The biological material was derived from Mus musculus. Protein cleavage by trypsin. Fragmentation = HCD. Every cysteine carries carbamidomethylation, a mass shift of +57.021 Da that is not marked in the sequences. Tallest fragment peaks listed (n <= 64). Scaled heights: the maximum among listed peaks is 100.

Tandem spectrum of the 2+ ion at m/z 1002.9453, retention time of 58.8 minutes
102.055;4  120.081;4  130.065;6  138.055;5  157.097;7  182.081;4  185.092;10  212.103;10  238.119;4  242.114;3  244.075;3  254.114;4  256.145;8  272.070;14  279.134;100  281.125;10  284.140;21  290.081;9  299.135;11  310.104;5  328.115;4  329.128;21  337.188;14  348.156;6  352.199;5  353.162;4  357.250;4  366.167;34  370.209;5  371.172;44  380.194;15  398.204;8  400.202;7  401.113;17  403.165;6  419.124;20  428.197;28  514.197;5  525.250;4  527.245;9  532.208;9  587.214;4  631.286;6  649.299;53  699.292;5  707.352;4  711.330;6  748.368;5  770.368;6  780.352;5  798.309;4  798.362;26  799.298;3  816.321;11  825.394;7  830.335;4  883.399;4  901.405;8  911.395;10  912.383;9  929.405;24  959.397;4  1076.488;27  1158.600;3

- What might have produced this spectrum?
  ECELPNSVPACVPWSPY
Probability correct: 99%

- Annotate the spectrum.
  102.055 [a1], 157.097 [internal SP-CO], 182.081 [y1], 185.092 [internal SP], 212.103 [internal PN], 256.145 [internal PW-CO], 272.070 [b2-H2O], 279.134 [y2], 281.125 [internal PNS-H2O], 284.140 [internal PW], 290.081 [b2], 299.135 [internal PNS], 329.128 [internal PAC], 348.156 [y3-H2O], 353.162 [internal PWS-H2O], 366.167 [y3], 371.172 [internal PWS], 398.204 [internal PNSV], 401.113 [b3-H2O], 403.165 [internal CEL], 419.124 [b3], 428.197 [internal VPAC], 514.197 [b4-H2O], 525.250 [internal PACVP], 532.208 [b4], 631.286 [y5-H2O], 649.299 [y5], 711.330 [internal PACVPW], 748.368 [y6], 830.335 [b7], 901.405 [a8], 911.395 [b8-H2O], 912.383 [b8-NH3], 929.405 [b8], 1076.488 [y9]

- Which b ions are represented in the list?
  b2, b3, b4, b7 and b8.

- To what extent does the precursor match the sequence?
  Since the calculated m/z is 1002.9451, the error works out to +0.2 ppm.

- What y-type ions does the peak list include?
  y1, y2, y3, y5, y6 and y9.